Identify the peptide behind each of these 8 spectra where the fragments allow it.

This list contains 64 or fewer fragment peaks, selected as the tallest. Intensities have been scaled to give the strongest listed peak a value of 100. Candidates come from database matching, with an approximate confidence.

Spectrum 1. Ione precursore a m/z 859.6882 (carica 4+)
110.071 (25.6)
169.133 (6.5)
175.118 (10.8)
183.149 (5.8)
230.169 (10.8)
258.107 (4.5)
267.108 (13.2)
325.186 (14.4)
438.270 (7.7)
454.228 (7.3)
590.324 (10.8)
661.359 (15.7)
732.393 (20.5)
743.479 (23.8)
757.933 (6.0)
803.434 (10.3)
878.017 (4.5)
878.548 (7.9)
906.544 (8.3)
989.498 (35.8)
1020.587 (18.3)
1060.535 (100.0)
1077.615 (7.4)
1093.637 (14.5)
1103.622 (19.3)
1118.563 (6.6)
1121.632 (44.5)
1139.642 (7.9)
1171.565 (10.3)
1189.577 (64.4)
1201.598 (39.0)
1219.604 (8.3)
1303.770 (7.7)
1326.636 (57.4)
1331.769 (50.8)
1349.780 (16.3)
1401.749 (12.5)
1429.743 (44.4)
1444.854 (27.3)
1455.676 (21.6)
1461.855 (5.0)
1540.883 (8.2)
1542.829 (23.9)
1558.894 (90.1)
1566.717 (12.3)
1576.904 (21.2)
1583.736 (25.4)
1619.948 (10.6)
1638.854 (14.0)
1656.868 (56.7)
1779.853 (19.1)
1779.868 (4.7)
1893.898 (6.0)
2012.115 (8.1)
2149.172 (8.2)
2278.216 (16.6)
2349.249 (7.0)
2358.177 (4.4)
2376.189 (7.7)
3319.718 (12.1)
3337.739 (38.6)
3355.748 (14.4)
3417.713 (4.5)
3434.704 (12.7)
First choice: [TMT6plex]-S[Phospho]K[TMT6plex]SYNTPLLNPVQEHEAEGAAAGGTSIR
Match probability: 60%
Other candidates: [TMT6plex]-SK[TMT6plex]S[Phospho]YNTPLLNPVQEHEAEGAAAGGTSIR, 40%
Annotated peaks (top candidate): 110.071 (imm(H)) | 175.118 (y_1) | 230.169 (tag ion) | 258.107 (int QE) | 267.108 (int EH) | 325.186 (int LNP) | 438.270 (int PLLN) | 454.228 (int PVQE) | 590.324 (y_6) | 661.359 (y_7) | 732.393 (y_8) | 743.479 (b_3-98) | 803.434 (y_9) | 878.017 (b_12-98^2) | 906.544 (b_4-98) | 989.498 (y_11) | 1020.587 (b_5-98) | 1060.535 (y_12) | 1118.563 (b_5) | 1121.632 (b_6-98) | 1171.565 (y_13-18) | 1189.577 (y_13) | 1201.598 (b_6-18) | 1219.604 (b_6) | 1326.636 (y_14) | 1331.769 (b_8-98) | 1401.749 (a_8) | 1429.743 (b_8) | 1444.854 (b_9-98) | 1455.676 (y_15) | 1542.829 (b_9) | 1558.894 (b_10-98) | 1566.717 (y_16-17) | 1583.736 (y_16) | 1638.854 (b_10-18) | 1656.868 (b_10) | 1779.868 (y_18) | 1893.898 (y_19) | 2012.115 (b_14-98) | 2149.172 (b_15-98) | 2278.216 (b_16-98) | 2349.249 (b_17-98) | 2358.177 (b_16-18) | 2376.189 (b_16)

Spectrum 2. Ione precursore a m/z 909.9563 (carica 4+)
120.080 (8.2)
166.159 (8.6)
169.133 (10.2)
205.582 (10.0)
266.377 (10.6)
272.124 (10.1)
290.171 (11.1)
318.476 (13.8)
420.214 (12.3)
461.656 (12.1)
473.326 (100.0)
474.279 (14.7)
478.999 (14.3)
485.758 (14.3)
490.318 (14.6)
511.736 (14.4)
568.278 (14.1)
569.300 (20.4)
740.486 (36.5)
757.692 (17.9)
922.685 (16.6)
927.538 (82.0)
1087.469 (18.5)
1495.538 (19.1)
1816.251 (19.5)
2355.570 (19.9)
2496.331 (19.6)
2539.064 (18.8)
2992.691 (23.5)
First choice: [TMT6plex]-QMSTSEELDEM[Oxidation]PVPDSESVFIIPGSVLLWR
Match probability: 60%
Annotated peaks: 120.080 (imm(F)) | 474.279 (y_3) | 927.538 (y_8)

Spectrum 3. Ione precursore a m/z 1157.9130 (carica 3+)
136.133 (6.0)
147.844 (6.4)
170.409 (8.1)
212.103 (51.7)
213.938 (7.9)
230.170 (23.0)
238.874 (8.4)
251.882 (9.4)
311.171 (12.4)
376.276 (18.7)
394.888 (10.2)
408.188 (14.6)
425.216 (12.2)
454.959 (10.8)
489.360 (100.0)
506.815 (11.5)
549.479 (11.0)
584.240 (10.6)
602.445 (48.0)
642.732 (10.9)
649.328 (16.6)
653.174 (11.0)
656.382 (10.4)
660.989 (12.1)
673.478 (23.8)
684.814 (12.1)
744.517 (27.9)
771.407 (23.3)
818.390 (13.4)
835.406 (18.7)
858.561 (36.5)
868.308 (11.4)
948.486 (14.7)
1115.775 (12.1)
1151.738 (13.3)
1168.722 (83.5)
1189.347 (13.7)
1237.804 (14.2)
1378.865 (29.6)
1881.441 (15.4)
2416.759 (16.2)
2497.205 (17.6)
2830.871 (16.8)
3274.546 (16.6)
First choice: [TMT6plex]-TM[Oxidation]LEDLGMDDEGDDDPVPLPNVNAAILK[TMT6plex]
Match probability: 90%
Mods: a TMT 6/10/11-plex tag on the N-terminus, oxidation on M2 and a TMT 6/10/11-plex tag on K28
Formula: C143[13C]8H245N33[15N]2O53S2
Annotated peaks: 212.103 (int PN) | 230.170 (tag ion) | 311.171 (int PNV) | 376.276 (y_1) | 425.216 (int PNVN) | 489.360 (y_2) | 602.445 (y_3) | 656.382 (b_4-64) | 673.478 (y_4) | 744.517 (y_5) | 771.407 (b_5-64) | 835.406 (b_5) | 858.561 (y_6) | 948.486 (b_6) | 1168.722 (y_9) | 1378.865 (y_11)

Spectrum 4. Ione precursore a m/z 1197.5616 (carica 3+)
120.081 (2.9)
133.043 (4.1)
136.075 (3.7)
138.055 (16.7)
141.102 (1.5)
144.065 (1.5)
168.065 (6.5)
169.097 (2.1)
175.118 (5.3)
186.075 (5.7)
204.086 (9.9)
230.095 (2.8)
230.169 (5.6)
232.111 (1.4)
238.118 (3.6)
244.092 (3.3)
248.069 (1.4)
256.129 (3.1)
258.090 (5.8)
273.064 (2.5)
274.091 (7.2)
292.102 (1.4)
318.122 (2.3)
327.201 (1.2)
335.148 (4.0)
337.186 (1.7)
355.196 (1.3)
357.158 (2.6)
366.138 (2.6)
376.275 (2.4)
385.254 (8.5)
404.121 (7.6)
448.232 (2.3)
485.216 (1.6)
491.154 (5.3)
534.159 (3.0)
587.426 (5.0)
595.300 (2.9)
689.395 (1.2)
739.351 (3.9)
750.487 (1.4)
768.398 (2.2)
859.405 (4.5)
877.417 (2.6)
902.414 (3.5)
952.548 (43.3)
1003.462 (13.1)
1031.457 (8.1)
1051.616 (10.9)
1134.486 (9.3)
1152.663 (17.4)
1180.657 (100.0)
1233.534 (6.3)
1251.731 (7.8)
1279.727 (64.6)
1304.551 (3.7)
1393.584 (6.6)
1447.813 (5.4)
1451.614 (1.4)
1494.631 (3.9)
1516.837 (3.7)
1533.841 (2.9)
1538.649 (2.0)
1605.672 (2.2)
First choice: [TMT6plex]-K[TMT6plex]YSDVEVPASVTGYSFASDGDSGTC[Carbamidomethyl]S[Phospho]PLR
Match probability: 65%
Other candidates: [TMT6plex]-K[TMT6plex]YSDVEVPASVTGYSFASDGDS[Phospho]GTC[Carbamidomethyl]SPLR, 15%; [TMT6plex]-K[TMT6plex]YSDVEVPASVTGYSFASDGDSGT[Phospho]C[Carbamidomethyl]SPLR, 10%; [TMT6plex]-K[TMT6plex]YSDVEVPASVTGYSFAS[Phospho]DGDSGTC[Carbamidomethyl]SPLR, 5%
Annotated peaks (top candidate): 120.081 (imm(F)) | 133.043 (imm(C(cam))) | 136.075 (imm(Y)) | 141.102 (int PA-28) | 169.097 (int PA) | 175.118 (y_1) | 230.169 (tag ion) | 238.118 (int PAS-18) | 256.129 (int PAS) | 355.196 (int VPAS) | 385.254 (y_3) | 587.426 (b_1) | 750.487 (b_2) | 859.405 (y_8-98) | 952.548 (b_4) | 1031.457 (y_10-98) | 1051.616 (b_5) | 1152.663 (a_6) | 1180.657 (b_6) | 1251.731 (a_7) | 1279.727 (b_7) | 1304.551 (y_13-98) | 1447.813 (b_9) | 1451.614 (y_14-98) | 1516.837 (b_10-18) | 1538.649 (y_15-98)

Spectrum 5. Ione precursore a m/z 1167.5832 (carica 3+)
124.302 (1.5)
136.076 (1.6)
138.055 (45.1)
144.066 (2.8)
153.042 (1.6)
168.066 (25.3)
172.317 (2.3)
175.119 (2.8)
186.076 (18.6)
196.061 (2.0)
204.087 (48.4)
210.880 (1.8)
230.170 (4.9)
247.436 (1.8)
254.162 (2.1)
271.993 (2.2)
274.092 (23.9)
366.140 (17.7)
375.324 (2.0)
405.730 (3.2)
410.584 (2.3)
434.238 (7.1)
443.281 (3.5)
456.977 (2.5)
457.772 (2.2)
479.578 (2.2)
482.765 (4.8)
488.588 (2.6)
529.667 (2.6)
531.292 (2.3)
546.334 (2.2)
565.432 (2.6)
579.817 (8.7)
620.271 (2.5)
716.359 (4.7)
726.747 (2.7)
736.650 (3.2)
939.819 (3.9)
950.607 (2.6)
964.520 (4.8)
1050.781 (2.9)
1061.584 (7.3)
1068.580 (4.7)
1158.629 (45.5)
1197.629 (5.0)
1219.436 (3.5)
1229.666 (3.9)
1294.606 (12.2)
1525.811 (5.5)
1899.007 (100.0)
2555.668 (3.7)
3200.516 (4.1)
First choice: [TMT6plex]-TVC[Carbamidomethyl]GS[Phospho]PLAAQPSPSAELPQAAPPPPGSPSLPGR
Match probability: 85%
Mods: a TMT 6/10/11-plex tag on the N-terminus, carbamidomethylation on C3 and phosphorylation on S5
Formula: C147[13C]4H244N40[15N]O50PS
Annotated peaks: 175.119 (y_1) | 230.170 (tag ion) | 434.238 (y_9^2) | 482.765 (y_10^2) | 531.292 (y_11^2) | 579.817 (y_12^2) | 716.359 (b_5-98) | 964.520 (y_10) | 1061.584 (y_11) | 1068.580 (b_9-98) | 1158.629 (y_12) | 1229.666 (y_13) | 1294.606 (b_10) | 1525.811 (y_16)

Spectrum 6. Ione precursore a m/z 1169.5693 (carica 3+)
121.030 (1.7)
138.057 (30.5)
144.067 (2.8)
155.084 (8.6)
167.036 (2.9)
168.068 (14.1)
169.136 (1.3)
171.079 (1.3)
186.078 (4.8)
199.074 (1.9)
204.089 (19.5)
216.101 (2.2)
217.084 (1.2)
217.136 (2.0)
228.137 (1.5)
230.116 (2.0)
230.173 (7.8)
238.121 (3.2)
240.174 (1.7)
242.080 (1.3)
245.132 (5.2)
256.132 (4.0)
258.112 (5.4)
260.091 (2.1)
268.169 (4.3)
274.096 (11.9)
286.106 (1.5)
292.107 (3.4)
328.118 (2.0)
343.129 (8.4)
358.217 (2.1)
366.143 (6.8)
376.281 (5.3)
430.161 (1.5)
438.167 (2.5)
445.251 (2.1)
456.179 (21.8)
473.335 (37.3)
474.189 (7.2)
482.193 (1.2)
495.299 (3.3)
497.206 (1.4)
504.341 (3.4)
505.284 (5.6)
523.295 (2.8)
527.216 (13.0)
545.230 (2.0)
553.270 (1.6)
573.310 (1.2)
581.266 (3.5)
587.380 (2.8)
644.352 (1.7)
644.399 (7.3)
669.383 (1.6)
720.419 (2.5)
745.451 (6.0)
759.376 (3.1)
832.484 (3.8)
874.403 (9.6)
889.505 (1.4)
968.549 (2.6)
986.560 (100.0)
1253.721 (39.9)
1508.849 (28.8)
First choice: [Acetyl]-AGSDTAPFLSQADDPDDGPVPGTPGLPGSTGNPK[TMT6plex]
Match probability: 90%
Mods: acetylation on the N-terminus and a TMT 6/10/11-plex tag on K34
Formula: C148[13C]4H233N38[15N]O56
Annotated peaks: 155.084 (int GP) | 171.079 (b_2) | 199.074 (int DT-18) | 216.101 (int SQ) | 217.084 (int DT) | 217.136 (int PF-28) | 230.116 (a_3) | 230.173 (tag ion) | 238.121 (int PGT-18) | 242.080 (int GSD-18) | 245.132 (int PF) | 256.132 (int PGT) | 258.112 (b_3) | 260.091 (int GSD) | 268.169 (int PGL) | 328.118 (int DDP) | 358.217 (int PFL) | 376.281 (y_1) | 430.161 (int QADD) | 445.251 (int PFLS) | 456.179 (b_5-18) | 473.335 (y_2) | 474.189 (b_5) | 482.193 (int PDDGP) | 523.295 (int PGTPGL) | 527.216 (b_6-18) | 545.230 (b_6) | 573.310 (int PFLSQ) | 581.266 (int PDDGPV) | 587.380 (y_3) | 644.352 (int PFLSQA) | 644.399 (y_4) | 745.451 (y_5) | 832.484 (y_6) | 889.505 (y_7) | 968.549 (y_8-18) | 986.560 (y_8) | 1253.721 (y_11) | 1508.849 (y_14)

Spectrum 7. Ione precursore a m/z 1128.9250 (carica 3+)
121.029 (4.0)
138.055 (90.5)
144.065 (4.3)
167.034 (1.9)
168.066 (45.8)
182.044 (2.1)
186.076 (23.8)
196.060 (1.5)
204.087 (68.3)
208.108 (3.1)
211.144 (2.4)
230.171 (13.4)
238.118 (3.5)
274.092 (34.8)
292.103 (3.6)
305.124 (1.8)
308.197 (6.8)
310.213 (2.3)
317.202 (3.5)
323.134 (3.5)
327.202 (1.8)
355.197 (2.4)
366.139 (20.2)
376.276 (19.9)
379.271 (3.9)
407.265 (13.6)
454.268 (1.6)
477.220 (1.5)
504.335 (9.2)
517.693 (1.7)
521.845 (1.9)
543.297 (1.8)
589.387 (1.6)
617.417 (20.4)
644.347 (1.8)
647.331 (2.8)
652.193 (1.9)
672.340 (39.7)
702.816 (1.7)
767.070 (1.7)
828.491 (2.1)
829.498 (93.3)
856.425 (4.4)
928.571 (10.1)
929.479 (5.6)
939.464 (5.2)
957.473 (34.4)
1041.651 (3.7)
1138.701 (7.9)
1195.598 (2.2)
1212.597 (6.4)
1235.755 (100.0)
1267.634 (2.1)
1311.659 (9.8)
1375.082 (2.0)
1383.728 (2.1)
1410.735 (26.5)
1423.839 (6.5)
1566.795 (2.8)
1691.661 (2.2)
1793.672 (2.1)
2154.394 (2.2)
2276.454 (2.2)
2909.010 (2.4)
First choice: [TMT6plex]-SPEEPSTPGTVVSS[Phospho]PSISTPPIVPDIQK[TMT6plex]
Match probability: 75%
Other candidates: [TMT6plex]-SPEEPSTPGTVVSSPS[Phospho]ISTPPIVPDIQK[TMT6plex], 10%; [TMT6plex]-SPEEPSTPGTVVS[Phospho]SPSISTPPIVPDIQK[TMT6plex], 10%
Annotated peaks (top candidate): 211.144 (int PI) | 230.171 (tag ion) | 308.197 (int PPI) | 310.213 (int PIV) | 317.202 (b_1) | 355.197 (int PGTV) | 376.276 (y_1) | 407.265 (int PPIV) | 454.268 (int PGTVV) | 504.335 (y_2) | 543.297 (b_3) | 617.417 (y_3) | 644.347 (a_4) | 672.340 (b_4) | 829.498 (y_5) | 856.425 (b_6) | 928.571 (y_6) | 929.479 (a_7) | 939.464 (b_7-18) | 957.473 (b_7) | 1041.651 (y_7) | 1138.701 (y_8) | 1212.597 (b_10) | 1235.755 (y_9) | 1311.659 (b_11) | 1410.735 (b_12) | 1423.839 (y_11) | 1566.795 (b_14-98)

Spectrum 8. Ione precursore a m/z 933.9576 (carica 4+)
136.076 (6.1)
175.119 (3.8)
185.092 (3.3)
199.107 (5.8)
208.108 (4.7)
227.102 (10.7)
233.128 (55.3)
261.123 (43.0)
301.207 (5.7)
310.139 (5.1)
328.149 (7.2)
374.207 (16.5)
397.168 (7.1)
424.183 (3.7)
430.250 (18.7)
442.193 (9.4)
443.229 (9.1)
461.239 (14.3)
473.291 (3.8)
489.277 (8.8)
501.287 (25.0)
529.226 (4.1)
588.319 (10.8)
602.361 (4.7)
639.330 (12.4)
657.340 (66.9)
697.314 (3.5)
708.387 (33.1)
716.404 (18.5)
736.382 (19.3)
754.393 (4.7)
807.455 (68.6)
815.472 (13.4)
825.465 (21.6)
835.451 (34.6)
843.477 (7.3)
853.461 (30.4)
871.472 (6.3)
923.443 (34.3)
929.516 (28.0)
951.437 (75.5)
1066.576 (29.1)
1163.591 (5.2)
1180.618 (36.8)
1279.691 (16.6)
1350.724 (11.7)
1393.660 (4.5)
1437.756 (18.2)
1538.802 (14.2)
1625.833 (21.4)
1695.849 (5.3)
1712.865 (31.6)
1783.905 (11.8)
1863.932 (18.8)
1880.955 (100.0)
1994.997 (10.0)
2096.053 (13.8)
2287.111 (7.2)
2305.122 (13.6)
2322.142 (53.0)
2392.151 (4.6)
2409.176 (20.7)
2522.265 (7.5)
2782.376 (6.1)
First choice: [TMT6plex]-AEASS[Phospho]PVPYLSPETNPASSTSAVNHNVNLTNVR
Match probability: 99%
Mods: a TMT 6/10/11-plex tag on the N-terminus and phosphorylation on S5
Formula: C153[13C]4H252N44[15N]O58P
Annotated peaks: 136.076 (imm(Y)) | 175.119 (y_1) | 185.092 (int SP) | 199.107 (int PE-28) | 227.102 (int PE) | 233.128 (int PY-28) | 261.123 (int PY) | 301.207 (b_1) | 310.139 (int PET-18) | 328.149 (int PET) | 374.207 (int PYL) | 430.250 (b_2) | 442.193 (int PETN) | 461.239 (int PYLS) | 473.291 (a_3) | 489.277 (y_4) | 501.287 (b_3) | 588.319 (b_4) | 602.361 (y_5) | 657.340 (b_5-98) | 716.404 (y_6) | 754.393 (b_6-98) | 815.472 (y_7) | 853.461 (b_7-98) | 923.443 (a_7) | 929.516 (y_8) | 951.437 (b_7) | 1066.576 (y_9) | 1163.591 (y_10-17) | 1180.618 (y_10) | 1279.691 (y_11) | 1350.724 (y_12) | 1393.660 (b_11-18) | 1437.756 (y_13) | 1538.802 (y_14) | 1625.833 (y_15) | 1695.849 (y_16-17) | 1712.865 (y_16) | 1783.905 (y_17) | 1863.932 (y_18-17) | 1880.955 (y_18) | 1994.997 (y_19) | 2096.053 (y_20) | 2305.122 (y_22-17) | 2322.142 (y_22) | 2392.151 (y_23-17) | 2409.176 (y_23) | 2522.265 (y_24) | 2782.376 (y_26)

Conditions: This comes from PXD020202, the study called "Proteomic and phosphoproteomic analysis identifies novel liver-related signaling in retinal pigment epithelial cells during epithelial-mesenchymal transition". The sample is from Homo sapiens. Urea lysis, reduction/alkylation, trypsin digestion, TMT 10-plex labelling, high-pH reversed-phase fractionation (24 global, 12 Fe3+-IMAC phospho fractions), nano C18 LC on Q Exactive, data-dependent HCD top 12. Proteolytic enzyme: trypsin. Mass spectrometer: Q Exactive. Multiply charged fragments may be listed at their singly charged m/z, since the data were charge-deconvoluted.